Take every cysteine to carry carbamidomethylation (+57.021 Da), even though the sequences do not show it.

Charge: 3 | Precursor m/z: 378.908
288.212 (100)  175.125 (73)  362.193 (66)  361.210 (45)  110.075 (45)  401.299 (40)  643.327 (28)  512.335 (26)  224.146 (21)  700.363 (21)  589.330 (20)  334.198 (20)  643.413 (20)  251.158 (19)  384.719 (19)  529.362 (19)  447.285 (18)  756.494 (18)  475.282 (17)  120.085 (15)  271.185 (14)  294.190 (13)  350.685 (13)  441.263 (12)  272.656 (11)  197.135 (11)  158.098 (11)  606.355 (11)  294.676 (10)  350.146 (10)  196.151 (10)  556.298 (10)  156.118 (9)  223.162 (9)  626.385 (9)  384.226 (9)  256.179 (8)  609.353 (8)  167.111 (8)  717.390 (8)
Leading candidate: LKHINQLLR
P(correct): 0.60
Peak identities: no assignments

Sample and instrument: The biological source of the sample is Homo sapiens. The digestion used trypsin. The spectra were recorded with HCD fragmentation.